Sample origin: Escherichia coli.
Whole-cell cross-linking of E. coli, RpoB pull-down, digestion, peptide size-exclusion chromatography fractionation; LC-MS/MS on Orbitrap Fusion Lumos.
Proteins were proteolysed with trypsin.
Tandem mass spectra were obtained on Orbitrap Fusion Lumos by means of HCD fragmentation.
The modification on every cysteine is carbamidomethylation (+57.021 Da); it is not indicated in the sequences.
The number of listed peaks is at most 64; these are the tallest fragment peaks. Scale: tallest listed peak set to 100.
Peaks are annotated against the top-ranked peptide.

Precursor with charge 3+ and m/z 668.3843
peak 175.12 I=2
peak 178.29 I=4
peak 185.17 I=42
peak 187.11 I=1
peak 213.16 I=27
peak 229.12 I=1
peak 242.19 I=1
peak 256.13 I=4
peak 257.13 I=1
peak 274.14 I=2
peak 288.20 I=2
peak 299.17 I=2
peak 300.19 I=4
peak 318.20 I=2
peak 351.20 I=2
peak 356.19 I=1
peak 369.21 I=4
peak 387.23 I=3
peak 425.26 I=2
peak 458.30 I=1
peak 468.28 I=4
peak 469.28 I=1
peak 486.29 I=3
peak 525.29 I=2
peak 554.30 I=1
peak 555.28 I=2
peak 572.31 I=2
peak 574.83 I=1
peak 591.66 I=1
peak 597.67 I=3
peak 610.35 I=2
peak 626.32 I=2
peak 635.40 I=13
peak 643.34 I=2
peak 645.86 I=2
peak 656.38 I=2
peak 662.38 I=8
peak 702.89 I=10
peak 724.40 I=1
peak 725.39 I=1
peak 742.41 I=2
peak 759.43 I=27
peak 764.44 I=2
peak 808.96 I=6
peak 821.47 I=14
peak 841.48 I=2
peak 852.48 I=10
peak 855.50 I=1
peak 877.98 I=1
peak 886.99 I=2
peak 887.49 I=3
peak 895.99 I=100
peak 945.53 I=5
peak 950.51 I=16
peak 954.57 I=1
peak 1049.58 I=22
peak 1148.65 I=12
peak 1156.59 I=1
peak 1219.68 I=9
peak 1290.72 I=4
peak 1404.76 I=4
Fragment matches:
ion	m/z
y1	175.12
y2	288.20
y3	425.26
y5	635.40
y5++	318.20
y6	764.44
y7	821.47
y8	950.51
y9	1049.58
y9++	525.29
y10	1148.65
y10++	574.83
y11	1219.68
y11++	610.35
y12	1290.72
y12++	645.86
y13	1404.76
y13++	702.89
y14++	759.43
y15++	808.96
y16++	852.48
y17++	895.99
y17+++	597.67
y18++	945.53
b2	213.16
b3	300.19
b4	387.23
b5	486.29
b9	855.50
b10	954.57
y17-H2O++	886.99
y17-NH3++	887.49
b4-H2O	369.21
b5-H2O	468.28
a2	185.17
a5	458.30
parent-H2O+++	662.38
internal-VS	187.11
internal-VE	229.12
internal-VSS-H2O	256.13
internal-NAA	257.13
internal-VSS	274.14
internal-LNA	299.17
internal-NAAV	356.19
Match: LVSSVLNAAVVEGEPIHLR (99%)
Mass error: +5.0 ppm
Explained intensity: 93%
Protein's organism: Escherichia coli